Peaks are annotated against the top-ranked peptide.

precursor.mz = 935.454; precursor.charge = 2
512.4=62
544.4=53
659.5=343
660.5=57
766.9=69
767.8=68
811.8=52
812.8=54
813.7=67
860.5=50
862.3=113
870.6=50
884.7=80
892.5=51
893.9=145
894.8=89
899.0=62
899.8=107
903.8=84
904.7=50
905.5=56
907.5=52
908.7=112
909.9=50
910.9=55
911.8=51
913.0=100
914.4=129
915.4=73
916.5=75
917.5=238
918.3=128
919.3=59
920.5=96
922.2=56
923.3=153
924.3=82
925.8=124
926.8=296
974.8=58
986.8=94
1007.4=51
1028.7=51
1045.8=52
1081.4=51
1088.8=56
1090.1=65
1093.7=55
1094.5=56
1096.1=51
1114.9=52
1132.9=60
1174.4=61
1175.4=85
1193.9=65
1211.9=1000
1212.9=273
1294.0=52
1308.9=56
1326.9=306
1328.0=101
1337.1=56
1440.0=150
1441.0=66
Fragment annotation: 812.8 y8, 899.8 y9, 986.8 y10, 1114.9 y11, 1211.9 y12, 1326.9 y13, 1440.0 y14, 813.7 y15 2+, 862.3 y16 2+, 659.5 b5, 884.7 b7, 1193.9 y12-H2O, 926.8 precursor-H2O 2+, 660.5 b5 M+1, 1212.9 y12 M+1, 1328.0 y13 M+1, 1441.0 y14 M+1
First choice: FPWLDPQSSSYAATATK
Posterior probability: 0.99
Modified residues: none | Chemical formula: C86H124N20O27 | Calculated monoisotopic mass: 1868.8945 Da | Intensity explained: 48% | Cleavages seen: 9 of 16 | From protein: Uncharacterized protein (SELMODRAFT_86921, D8R710) | Observed mass: 1868.893 Da | Order taken from the database: S10-K17

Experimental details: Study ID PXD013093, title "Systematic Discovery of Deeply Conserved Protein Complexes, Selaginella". This sample is of Selaginella moellendorffii origin. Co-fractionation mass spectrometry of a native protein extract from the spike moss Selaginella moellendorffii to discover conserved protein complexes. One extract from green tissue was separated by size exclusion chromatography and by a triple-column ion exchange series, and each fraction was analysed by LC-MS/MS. Experimental condition: run type: fraction series; material: green tissue; extract: native protein extract, size exclusion chromatography; fraction: SEC fraction 23. The enzyme used for digestion was trypsin. Instrument | Orbitrap Fusion Lumos. Expect fragment mass errors of up to 0.5 m/z.